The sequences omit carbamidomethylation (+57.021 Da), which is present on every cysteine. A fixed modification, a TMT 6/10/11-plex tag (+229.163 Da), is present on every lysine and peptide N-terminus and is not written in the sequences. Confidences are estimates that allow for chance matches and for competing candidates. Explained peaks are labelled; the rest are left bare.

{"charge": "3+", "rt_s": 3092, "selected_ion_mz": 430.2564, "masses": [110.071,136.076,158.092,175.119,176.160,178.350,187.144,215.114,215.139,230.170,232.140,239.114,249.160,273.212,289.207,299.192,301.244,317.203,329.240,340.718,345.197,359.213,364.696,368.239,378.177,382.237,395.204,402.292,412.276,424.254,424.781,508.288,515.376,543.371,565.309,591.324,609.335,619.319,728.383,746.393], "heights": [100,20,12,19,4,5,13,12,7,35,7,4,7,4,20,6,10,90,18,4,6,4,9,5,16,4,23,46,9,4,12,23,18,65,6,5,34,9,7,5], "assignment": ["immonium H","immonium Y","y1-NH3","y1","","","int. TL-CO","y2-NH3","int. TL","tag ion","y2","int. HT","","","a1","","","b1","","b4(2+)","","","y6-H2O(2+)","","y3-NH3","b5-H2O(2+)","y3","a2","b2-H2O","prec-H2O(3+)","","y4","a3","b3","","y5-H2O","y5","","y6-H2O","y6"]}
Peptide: SLLHTLYGR (prob. 0.99)
Elemental formula: C56[13C]4H98N15[15N]O15
Precursor error: -2.2 ppm
Bonds covered: 7 of 8
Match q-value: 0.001
Specificity: one end was not made by the enzyme
Residues the ladder does not order: none

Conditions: The study covers Homo sapiens and Mus musculus. Experimental condition: material: patient-derived xenograft tumor; clinical group: ER-positive breast cancer; fraction: 05. The sample was digested using trypsin. The fragmentation method was HCD, and the measurements were made on LTQ Orbitrap.